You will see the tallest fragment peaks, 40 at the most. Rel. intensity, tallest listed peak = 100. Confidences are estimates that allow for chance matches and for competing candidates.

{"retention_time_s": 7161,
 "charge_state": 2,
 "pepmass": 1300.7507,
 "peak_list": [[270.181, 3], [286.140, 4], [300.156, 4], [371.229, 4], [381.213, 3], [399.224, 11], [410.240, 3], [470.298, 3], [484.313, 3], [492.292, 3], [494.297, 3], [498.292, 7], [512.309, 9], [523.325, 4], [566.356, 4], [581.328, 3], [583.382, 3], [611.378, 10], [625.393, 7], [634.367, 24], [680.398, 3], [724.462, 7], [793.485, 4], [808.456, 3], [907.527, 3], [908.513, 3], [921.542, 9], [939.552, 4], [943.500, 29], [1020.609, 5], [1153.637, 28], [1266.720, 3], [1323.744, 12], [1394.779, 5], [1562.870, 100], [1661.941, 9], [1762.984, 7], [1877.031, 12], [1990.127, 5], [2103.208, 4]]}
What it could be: {"VEGLVLLNTVPAAGLPLPPDAAGLFR": 0.99}
Modifications: none | Formula: C121H198N30O33 | Theoretical neutral mass: 2599.4738 Da | Error: +5.0 ppm | Matched intensity: 87% | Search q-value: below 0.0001 | From protein: Hydrolase, alpha/beta fold family (MXAN_0158, Q1DFY2) | Protein positions: 113-138 | Species: Myxococcus xanthus
Marked peaks: 492.292 y4; 634.367 y6 +AA; 943.500 y9 +PPD; 1153.637 y11 +PL; 1266.720 y12 +L; 1323.744 y13 +G; 1394.779 y14 +A; 1562.870 y16 +PA; 1661.941 y17 +V; 1762.984 y18 +T; 1877.031 y19 +N; 1990.127 y20 +L; 2103.208 y21 +L; 286.140 b3 +VEG; 399.224 b4 +L; 498.292 b5 +V; 611.378 b6 +L; 724.462 b7 +L; 939.552 b9 +NT; 381.213 b4-H2O; 921.542 b9-H2O; 1020.609 b10-H2O; 371.229 a4; 470.298 a5; 583.382 a6; 270.181 internal GLV; 300.156 internal EGL; 410.240 internal PAAGL

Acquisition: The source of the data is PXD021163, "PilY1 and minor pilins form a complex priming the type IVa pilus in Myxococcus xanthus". Taxonomy: Myxococcus xanthus DK 1622. Sample conditions: strain: DK1622 derivative. Proteolysis: trypsin. Data acquired on Q Exactive.